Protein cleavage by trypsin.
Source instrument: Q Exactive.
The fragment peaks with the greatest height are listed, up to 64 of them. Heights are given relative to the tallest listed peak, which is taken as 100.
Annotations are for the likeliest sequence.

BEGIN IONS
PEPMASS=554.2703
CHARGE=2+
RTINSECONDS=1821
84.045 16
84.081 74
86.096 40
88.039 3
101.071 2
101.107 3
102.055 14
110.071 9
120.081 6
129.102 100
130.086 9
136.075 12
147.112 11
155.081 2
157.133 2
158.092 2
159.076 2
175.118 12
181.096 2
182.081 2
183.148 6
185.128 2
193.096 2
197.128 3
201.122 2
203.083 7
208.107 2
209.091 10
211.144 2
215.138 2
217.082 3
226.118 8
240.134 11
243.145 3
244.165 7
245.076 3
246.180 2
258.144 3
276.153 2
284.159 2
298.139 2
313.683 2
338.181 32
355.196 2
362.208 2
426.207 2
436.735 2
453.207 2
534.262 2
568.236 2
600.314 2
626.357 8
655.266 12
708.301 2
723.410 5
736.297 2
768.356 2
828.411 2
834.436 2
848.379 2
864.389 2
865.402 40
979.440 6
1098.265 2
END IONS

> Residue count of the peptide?
Length: 9 residues.

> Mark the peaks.
y1+ +R	175.118
y2+ +Y	338.181
y3+ +D	453.207
y4+ +D	568.236
y5+ +S	655.266
y6+ +I	768.356
y7+ +P	865.402
y8+ +N	979.440
b2+ +KN	243.145
y1-NH3+	158.092
y7-NH3+	848.379
b2-NH3+	226.118
a1+	101.107
imm. K-NH3	84.081
imm. L/I	86.096
imm. D	88.039
imm. Y	136.075

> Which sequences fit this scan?
KNPISDDYR, 90%

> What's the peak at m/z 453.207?
That's y3+ at m/z 453.207, in other words the last 3 residues (DYR), charge 1+.

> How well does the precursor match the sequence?
The m/z should be 554.2751 in theory, so the error is -8.7 ppm.